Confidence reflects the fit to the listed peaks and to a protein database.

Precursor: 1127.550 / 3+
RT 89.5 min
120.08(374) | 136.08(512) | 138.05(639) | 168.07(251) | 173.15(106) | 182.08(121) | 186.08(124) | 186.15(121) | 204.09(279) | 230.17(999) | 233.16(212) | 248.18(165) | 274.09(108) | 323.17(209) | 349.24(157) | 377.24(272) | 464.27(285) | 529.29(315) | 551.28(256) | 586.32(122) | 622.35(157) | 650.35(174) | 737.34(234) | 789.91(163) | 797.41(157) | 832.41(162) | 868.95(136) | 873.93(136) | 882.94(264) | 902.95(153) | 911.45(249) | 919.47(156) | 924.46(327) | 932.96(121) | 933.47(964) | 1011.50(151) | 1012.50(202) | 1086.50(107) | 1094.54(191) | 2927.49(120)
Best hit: [TMT6plex]-NGQPESEDK[TMT6plex]YGTTPPQLDADSSYFLY, highly likely, 90%
Modifications: a TMT 6/10/11-plex tag on the N-terminus and a TMT 6/10/11-plex tag on K9
Elemental formula: C145[13C]8H224N32[15N]2O52
Explained intensity: 50%
Bond coverage: 7 of 25
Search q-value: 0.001
From protein: Ig-like domain-containing protein (A0A3Q1M3L6)
Residues: 290-315
Organism: Bos taurus
Precursor neutral mass: 3379.628 Da
Peptide ends: one end was not made by the enzyme
Assignments:
120.08(374) imm. F | 136.08(512) imm. Y | 138.05(639) ? | 168.07(251) ? | 173.15(106) ? | 182.08(121) y1 | 186.08(124) ? | 186.15(121) ? | 204.09(279) ? | 230.17(999) cleaved tag | 233.16(212) ? | 248.18(165) ? | 274.09(108) ? | 323.17(209) int PPQ | 349.24(157) ? | 377.24(272) ? | 464.27(285) ? | 529.29(315) b3 | 551.28(256) int PPQLD | 586.32(122) ? | 622.35(157) ? | 650.35(174) ? | 737.34(234) ? | 789.91(163) ? | 797.41(157) ? | 832.41(162) b11^2+ | 868.95(136) ? | 873.93(136) b12-H2O^2+ | 882.94(264) b12^2+ | 902.95(153) ? | 911.45(249) ? | 919.47(156) ? | 924.46(327) b13-H2O^2+ | 932.96(121) ? | 933.47(964) b13^2+ | 1011.50(151) ? | 1012.50(202) ? | 1086.50(107) b8 | 1094.54(191) b16^2+ | 2927.49(120) ?

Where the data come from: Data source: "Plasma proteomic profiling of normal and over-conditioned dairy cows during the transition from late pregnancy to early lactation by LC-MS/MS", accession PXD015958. organism=Bos taurus. The study asks how the plasma proteome of dairy cows changes during the transition from late pregnancy to early lactation, and whether it differs between over-conditioned (high body condition score) and normal cows. Plasma from 5 cows per group at days -49, +7 and +21 relative to calving was measured by TMT 10plex quantitative proteomics, with a pooled internal standard in each plex. Sample conditions: strain: Holstein; material: blood plasma. Protein cleavage by trypsin. What were the spectra measured on? Q Exactive Plus.